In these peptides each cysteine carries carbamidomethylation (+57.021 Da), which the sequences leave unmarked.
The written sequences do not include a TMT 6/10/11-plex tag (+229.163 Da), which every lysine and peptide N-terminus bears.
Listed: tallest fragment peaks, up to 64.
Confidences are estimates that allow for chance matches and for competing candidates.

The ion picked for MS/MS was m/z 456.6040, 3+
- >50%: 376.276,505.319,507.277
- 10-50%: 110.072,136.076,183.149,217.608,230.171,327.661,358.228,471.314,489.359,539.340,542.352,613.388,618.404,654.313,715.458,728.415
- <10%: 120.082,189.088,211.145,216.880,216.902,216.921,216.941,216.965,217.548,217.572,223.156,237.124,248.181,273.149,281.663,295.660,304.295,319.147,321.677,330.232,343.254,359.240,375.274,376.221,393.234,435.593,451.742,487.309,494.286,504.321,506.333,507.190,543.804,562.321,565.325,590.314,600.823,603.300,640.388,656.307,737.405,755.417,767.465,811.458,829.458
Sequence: QLAADTYK
P(correct): 99%
Could also be: none
Modified residues: only the fixed ones; Precursor mass error: +2.9 ppm; Share of listed intensity explained: 39%; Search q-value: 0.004; Protein match: Somatotropin (Gh1, P01244); Specificity: one end was not made by the enzyme; Order not fixed by the main ion series: none
Ion assignments:
* 136.076 = Y immonium
* 230.171 = intact tag
* 330.232 = a1
* 358.228 = b1
* 376.276 = y1
* 471.314 = b2
* 539.340 = y2
* 542.352 = b3
* 613.388 = b4
* 640.388 = y3
* 728.415 = b5
* 737.405 = y4-H2O
* 755.417 = y4
* 811.458 = b6-H2O
* 829.458 = b6

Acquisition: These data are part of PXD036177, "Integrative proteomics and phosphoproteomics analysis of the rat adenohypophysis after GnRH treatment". The sample originates from Rattus norvegicus. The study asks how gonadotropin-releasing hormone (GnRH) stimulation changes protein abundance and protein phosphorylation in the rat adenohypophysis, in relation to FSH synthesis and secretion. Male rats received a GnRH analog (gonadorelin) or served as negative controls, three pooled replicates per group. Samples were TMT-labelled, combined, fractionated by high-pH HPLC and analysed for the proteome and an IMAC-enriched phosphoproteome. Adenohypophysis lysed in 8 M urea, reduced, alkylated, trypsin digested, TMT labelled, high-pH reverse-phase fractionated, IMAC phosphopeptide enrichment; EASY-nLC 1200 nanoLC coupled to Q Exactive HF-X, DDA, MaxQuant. Sample details: material: adenohypophysis; multiplexed conditions: negative control and GnRH (gonadorelin) treated. The proteins had been digested by trypsin. The spectra were recorded with HCD fragmentation.